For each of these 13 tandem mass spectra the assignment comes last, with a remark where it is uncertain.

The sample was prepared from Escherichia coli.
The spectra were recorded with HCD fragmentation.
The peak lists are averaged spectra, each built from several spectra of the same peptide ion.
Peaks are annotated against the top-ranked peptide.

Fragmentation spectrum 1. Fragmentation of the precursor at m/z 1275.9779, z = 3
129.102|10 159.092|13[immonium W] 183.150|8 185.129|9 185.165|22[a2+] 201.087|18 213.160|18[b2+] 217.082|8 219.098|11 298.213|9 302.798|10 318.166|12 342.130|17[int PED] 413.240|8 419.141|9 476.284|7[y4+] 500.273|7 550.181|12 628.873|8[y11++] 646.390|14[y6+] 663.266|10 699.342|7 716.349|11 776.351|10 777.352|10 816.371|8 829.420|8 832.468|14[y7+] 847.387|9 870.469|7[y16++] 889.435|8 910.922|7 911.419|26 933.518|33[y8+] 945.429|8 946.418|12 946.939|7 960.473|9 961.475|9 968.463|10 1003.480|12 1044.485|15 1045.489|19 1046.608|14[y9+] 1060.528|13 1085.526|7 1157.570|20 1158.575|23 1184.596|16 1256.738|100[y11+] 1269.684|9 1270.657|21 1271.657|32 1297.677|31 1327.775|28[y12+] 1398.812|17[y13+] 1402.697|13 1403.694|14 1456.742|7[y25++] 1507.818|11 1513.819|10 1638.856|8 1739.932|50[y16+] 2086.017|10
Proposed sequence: IVSGDDVDLN(deam)RIPIMTC(cam)WPEDAAPLITWGLTVTR
ID confidence: 90%
Other candidates: none close
Explained intensity: 39%

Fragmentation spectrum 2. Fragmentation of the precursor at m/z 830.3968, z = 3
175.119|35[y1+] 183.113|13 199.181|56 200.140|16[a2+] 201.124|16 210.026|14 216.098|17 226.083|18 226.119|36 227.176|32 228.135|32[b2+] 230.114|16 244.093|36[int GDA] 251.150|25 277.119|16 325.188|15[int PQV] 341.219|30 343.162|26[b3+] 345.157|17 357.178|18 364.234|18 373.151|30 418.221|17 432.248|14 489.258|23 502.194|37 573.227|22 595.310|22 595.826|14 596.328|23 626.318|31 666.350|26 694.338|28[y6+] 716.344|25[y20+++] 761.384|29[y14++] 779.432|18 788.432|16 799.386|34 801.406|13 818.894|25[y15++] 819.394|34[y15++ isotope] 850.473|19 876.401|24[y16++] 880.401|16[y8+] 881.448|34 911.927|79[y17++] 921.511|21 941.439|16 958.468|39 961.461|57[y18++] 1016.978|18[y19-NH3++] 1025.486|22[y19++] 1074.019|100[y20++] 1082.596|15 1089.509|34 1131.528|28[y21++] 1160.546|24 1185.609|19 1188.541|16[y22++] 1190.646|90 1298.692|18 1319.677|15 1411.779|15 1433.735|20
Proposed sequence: INDPQVADDILSRGDADMVSMAR
ID confidence: 99%
Other candidates: none close
Explained intensity: 38%

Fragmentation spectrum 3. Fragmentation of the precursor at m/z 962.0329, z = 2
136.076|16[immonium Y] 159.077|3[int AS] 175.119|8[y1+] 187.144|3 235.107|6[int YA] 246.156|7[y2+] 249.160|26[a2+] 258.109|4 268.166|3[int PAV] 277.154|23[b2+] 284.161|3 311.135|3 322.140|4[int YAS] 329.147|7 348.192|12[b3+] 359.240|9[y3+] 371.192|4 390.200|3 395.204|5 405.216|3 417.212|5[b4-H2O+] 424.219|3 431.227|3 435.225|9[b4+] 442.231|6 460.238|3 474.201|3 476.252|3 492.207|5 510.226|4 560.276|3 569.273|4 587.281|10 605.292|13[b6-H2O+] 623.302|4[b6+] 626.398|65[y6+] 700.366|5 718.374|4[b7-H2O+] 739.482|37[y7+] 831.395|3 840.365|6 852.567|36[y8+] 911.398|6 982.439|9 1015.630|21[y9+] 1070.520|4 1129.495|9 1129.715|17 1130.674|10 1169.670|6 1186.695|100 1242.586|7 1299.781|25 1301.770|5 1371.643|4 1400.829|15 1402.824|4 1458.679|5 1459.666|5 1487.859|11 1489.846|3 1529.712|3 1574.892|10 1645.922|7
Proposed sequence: IYASSTIGN(deam)YILPAVIAR
ID confidence: 99%
Other candidates: none close
Explained intensity: 46%

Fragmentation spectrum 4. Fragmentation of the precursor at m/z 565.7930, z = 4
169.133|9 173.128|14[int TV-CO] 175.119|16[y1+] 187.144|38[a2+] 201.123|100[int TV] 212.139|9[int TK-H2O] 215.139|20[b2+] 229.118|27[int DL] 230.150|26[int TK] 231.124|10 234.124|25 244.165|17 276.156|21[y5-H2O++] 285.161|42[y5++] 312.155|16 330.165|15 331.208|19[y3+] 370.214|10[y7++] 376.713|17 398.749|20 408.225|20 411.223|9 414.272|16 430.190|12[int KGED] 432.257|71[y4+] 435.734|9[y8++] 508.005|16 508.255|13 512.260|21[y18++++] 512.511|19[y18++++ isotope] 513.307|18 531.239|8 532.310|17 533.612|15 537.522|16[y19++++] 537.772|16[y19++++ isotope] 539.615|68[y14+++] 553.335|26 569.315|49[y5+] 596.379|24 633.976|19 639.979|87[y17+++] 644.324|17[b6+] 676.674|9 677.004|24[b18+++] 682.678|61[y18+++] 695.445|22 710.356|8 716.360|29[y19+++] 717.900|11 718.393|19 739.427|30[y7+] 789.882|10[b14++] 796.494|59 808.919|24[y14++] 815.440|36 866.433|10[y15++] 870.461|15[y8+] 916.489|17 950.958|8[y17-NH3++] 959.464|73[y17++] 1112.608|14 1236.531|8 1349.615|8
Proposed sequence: ITKGEDLREQGYMGLHTVGR
ID confidence: 99%
Other candidates: none close
Explained intensity: 65%

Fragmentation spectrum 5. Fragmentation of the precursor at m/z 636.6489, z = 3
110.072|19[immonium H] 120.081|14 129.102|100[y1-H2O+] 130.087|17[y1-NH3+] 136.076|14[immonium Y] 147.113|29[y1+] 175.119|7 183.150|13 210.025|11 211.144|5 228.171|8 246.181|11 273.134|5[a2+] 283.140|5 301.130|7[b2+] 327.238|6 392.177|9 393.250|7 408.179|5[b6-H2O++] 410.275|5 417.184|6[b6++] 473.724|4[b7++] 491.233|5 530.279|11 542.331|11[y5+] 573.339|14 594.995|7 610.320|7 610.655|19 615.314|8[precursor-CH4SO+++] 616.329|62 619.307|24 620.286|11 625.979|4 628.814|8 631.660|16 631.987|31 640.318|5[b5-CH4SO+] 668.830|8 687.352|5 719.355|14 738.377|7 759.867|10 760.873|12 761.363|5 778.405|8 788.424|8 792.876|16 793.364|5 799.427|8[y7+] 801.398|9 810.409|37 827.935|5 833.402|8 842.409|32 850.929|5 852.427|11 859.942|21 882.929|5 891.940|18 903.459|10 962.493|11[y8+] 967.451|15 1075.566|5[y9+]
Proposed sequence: HYM(ox)QKEIYEQPNAIK
ID confidence: 90%
Other candidates: none close
Explained intensity: 30%

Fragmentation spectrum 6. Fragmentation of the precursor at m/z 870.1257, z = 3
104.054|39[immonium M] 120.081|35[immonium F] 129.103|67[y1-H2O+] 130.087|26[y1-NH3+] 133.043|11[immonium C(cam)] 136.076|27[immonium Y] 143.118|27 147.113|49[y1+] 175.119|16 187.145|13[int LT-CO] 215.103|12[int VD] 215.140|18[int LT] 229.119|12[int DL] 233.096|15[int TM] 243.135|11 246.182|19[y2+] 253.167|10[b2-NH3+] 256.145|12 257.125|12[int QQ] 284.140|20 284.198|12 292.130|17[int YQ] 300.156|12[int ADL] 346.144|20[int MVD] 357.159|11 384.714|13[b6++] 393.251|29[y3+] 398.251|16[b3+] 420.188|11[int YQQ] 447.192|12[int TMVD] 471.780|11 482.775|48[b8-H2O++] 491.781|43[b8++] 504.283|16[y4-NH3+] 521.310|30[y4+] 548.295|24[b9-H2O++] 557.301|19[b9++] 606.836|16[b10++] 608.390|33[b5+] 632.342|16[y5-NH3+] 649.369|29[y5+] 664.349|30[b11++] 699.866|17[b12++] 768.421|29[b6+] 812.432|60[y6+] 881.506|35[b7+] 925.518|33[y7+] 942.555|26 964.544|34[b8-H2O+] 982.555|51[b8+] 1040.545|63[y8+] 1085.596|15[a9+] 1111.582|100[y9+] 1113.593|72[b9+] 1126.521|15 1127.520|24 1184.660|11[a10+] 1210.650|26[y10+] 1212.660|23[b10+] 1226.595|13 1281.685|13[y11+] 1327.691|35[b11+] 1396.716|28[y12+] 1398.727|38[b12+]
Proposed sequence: IRQPLC(cam)LTMVDAVADLYQQFVK
ID confidence: 99%
Other candidates: none close
Explained intensity: 88%

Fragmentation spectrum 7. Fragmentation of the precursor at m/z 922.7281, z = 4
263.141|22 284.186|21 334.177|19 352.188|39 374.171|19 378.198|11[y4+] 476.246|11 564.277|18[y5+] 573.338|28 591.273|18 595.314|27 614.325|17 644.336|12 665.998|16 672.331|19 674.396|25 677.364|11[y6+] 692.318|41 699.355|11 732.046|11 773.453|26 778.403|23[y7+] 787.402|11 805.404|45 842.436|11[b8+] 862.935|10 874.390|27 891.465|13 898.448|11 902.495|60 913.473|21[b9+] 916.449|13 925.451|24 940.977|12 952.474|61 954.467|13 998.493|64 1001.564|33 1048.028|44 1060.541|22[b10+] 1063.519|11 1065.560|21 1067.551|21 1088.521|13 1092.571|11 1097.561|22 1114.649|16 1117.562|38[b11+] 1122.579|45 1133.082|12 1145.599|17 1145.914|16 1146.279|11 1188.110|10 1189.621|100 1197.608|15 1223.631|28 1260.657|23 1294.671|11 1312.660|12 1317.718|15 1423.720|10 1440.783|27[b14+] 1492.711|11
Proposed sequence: KASQNAIEAFGPLLPEFLGGSADLAPSN(deam)LTLWSGSK
ID confidence: 85%
Other candidates: KASQN(deam)AIEAFGPLLPEFLGGSADLAPSNLTLWSGSK 5%
The doubt is over which residue is modified.
Explained intensity: 13%

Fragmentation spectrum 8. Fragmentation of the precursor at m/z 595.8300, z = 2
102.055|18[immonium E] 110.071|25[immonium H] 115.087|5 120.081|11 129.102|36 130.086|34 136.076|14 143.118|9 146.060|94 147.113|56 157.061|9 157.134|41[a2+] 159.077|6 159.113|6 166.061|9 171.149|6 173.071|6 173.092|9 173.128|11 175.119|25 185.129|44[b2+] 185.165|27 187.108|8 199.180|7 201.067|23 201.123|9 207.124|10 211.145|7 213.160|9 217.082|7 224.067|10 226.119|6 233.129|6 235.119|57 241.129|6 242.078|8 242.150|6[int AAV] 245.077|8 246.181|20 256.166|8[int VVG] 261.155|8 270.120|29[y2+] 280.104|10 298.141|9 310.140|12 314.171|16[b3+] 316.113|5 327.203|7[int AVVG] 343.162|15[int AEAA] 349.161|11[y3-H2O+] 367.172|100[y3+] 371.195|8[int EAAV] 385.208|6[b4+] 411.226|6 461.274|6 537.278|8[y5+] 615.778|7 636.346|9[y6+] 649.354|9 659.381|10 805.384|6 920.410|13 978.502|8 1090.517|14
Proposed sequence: IAEAAVVGIPHN
ID confidence: 99%
Other candidates: none close
Explained intensity: 33%

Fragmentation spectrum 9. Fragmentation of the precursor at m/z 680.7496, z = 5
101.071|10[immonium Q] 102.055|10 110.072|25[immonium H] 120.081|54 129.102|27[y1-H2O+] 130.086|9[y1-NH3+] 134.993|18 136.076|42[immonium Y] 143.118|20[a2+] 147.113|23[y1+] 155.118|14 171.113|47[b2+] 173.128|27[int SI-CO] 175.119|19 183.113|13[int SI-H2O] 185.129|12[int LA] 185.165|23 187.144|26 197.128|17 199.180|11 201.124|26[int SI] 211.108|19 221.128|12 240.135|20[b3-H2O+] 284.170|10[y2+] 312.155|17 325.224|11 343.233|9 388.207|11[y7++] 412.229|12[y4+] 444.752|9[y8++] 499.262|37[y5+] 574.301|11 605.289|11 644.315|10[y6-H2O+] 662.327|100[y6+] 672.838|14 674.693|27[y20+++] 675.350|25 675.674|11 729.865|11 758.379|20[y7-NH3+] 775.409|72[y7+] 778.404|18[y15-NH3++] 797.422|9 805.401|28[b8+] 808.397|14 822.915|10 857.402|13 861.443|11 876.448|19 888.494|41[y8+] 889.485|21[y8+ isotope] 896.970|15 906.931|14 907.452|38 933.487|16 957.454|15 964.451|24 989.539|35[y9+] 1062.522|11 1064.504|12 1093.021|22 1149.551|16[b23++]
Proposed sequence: IGSIGVM(ox)MSHVSYAGHLAQAGVDITLIYSGAHK
ID confidence: 45%
Other candidates: IGSIGVMM(ox)SHVSYAGHLAQAGVDITLIYSGAHK 45%
The doubt is over which residue is modified.

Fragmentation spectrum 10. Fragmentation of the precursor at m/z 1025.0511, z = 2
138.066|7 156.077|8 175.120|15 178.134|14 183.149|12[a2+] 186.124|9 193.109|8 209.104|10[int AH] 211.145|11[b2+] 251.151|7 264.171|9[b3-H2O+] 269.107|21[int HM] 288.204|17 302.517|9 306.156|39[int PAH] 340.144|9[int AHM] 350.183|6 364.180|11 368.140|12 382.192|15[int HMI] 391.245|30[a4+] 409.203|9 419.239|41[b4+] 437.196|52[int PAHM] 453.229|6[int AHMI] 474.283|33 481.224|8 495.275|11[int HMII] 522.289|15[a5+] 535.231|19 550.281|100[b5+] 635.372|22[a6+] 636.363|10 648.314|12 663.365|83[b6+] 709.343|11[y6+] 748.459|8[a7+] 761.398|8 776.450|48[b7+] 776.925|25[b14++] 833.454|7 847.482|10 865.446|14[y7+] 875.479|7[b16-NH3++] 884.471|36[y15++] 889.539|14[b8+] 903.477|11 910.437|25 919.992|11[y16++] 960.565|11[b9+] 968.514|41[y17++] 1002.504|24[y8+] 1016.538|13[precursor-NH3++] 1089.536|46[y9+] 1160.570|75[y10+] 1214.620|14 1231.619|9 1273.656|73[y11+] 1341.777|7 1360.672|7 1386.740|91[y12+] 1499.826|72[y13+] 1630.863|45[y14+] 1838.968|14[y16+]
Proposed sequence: IPAHMIIIASHRPDITTY
ID confidence: 99%
Other candidates: none close
Explained intensity: 79%

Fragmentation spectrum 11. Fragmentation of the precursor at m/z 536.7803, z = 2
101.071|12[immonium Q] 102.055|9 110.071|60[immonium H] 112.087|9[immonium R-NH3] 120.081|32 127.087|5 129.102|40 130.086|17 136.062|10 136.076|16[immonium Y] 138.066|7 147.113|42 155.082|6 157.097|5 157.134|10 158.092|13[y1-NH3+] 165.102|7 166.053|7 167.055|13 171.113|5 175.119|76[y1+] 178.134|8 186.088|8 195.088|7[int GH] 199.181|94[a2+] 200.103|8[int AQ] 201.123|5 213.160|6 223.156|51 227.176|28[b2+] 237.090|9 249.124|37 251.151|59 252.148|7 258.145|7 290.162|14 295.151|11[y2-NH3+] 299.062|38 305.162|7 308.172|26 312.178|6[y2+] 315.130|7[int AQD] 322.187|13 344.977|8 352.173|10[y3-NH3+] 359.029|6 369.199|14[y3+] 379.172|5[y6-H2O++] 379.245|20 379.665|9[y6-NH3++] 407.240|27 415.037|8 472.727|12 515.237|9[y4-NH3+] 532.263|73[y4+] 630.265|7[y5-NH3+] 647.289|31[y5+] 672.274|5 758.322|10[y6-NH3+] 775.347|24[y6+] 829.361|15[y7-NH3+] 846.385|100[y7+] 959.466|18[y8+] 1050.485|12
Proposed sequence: IIAQDYGHR
ID confidence: 99%
Other candidates: none close
Explained intensity: 53%

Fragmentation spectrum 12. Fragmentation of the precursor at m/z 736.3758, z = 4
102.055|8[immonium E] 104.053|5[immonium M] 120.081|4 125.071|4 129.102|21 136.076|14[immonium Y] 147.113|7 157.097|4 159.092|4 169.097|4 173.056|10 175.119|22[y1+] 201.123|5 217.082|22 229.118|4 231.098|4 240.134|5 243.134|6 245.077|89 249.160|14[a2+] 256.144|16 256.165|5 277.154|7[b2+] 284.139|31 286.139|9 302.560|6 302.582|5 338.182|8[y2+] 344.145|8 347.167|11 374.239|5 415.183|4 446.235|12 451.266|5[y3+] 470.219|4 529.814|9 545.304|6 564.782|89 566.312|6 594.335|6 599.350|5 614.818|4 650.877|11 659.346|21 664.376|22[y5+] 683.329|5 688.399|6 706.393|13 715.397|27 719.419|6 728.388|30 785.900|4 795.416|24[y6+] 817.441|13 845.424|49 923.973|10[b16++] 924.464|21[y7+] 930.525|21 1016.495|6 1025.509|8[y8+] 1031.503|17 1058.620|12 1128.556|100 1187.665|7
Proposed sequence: IYADKLEQEKVATLEDATEMVNLYR
ID confidence: 90%
Other candidates: none close
Explained intensity: 18%

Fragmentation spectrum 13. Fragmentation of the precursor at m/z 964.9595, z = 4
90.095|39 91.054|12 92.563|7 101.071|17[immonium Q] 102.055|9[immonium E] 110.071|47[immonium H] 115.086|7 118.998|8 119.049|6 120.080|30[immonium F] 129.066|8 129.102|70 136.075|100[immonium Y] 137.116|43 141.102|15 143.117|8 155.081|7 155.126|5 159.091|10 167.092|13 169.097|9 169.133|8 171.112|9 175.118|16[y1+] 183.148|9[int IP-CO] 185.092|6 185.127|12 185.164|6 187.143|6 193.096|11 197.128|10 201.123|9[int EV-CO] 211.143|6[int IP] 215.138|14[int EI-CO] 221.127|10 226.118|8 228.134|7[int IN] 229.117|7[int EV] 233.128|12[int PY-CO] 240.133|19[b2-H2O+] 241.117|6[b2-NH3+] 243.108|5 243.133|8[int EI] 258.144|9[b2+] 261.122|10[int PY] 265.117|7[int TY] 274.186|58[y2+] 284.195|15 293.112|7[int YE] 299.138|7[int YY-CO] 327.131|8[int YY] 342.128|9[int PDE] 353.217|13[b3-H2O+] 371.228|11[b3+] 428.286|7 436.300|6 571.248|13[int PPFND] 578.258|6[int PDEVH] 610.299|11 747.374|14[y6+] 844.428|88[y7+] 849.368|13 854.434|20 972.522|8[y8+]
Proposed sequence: KEIPDEVHVDPYLC(cam)TYYYEINN(deam)QKPPFNDVR
ID confidence: 35%
Other candidates: KEIPDEVHVDPYLC(cam)TYYYEIN(deam)NQKPPFNDVR 25%; anything else 40%
The doubt is over which residue is modified.